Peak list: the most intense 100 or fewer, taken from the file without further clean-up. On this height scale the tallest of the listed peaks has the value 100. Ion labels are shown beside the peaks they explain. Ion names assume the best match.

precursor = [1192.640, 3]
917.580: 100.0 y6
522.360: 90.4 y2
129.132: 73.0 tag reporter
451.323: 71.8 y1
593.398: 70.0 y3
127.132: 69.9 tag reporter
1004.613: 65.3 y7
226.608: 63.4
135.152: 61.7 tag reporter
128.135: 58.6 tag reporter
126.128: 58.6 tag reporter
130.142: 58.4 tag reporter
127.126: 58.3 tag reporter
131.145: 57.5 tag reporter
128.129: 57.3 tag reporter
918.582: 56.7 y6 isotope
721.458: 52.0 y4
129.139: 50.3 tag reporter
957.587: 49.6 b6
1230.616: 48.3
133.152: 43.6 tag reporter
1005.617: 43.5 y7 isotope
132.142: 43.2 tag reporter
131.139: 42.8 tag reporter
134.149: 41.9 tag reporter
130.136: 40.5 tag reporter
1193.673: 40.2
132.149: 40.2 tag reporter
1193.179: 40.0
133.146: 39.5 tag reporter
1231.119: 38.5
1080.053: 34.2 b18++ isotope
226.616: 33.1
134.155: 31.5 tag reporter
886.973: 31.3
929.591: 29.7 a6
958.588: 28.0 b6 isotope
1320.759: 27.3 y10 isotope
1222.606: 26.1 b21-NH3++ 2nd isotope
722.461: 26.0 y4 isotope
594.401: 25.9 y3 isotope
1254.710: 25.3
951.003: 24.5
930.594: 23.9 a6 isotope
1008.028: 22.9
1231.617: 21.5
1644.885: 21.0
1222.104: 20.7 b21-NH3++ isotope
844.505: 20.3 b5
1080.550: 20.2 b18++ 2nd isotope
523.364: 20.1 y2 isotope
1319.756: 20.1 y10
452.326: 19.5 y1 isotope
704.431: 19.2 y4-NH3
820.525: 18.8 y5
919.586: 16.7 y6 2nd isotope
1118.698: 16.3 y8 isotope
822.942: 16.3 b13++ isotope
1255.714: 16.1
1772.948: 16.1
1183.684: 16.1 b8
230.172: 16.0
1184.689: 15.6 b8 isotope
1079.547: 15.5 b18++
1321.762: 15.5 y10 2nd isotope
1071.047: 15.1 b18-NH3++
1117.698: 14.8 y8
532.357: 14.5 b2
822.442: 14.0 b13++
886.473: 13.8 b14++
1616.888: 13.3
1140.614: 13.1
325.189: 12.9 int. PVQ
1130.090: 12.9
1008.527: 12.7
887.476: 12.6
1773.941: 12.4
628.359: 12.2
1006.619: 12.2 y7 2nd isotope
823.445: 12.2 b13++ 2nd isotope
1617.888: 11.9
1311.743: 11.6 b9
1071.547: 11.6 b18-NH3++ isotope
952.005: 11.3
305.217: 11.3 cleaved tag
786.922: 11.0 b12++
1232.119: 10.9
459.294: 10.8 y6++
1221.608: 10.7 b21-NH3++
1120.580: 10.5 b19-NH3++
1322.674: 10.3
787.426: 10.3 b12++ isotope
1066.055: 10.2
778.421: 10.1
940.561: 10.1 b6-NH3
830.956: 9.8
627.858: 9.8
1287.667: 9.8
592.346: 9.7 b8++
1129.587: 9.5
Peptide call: (+304.21)-ARPSQLPEQSSSAQQNGSVSDISPVQAAK(+304.21)
How sure: very high
PTMs: a TMTpro tag on the N-terminus and a TMTpro tag on K29; Molecular formula: C138[13C]14H253N41[15N]4O53; Intensity explained: 77%; Cleavages seen: 18 of 28; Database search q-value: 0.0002; Taxon: Mus musculus; Residues whose order the peaks leave open: A1-R2, P3-Q5, P7-E8, Q15-S18, S20-D21

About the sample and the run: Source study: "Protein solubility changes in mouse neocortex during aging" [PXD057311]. The sample was taken from Mus musculus. Sample details: run type: fraction series; material: neocortex; fraction: basic pH fraction 64. Proteolytic enzyme: trypsin. Acquired on Orbitrap Exploris 480 with HCD.